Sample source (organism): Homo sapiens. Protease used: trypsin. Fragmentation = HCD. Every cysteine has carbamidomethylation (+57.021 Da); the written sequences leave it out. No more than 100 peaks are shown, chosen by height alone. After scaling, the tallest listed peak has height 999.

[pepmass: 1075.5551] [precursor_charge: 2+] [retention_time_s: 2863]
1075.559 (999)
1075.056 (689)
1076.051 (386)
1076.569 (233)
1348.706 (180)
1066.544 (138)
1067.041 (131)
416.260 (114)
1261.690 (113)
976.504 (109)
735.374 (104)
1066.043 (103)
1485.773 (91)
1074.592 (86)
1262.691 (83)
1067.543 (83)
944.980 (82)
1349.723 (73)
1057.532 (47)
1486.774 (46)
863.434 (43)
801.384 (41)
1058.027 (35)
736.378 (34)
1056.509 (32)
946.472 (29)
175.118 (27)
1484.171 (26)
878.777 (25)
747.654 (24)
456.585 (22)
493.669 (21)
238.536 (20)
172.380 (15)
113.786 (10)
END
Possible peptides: {"IFTSNTHSSVVLQGFDQLR picked at isotope +1": "90%"}
Monoisotopic mass: 2148.0964 Da; Intensity explained: 73%; Protein match: Kelch-like protein 13 (KLHL13, Q9P2N7); Precursor neutral mass: 2149.096 Da (M+1 peak)
Peak annotations: y1 (175.118) | y3 (416.260) | y6 (735.374) | y6 M+1 (736.378) | b7 (801.384) | y7 (863.434) | y17++ (944.980) | b10-H2O (1056.509) | p-H2O++ (1066.043) | p-H2O++ M+1 (1066.544) | p-H2O++ M+2 (1067.041) | p-H2O++ M+3 (1067.543) | p++ (1075.056) | p++ M+1 (1075.559) | y11 (1261.690) | y11 M+1 (1262.691) | y12 (1348.706) | y13 (1485.773) | y13 M+1 (1486.774)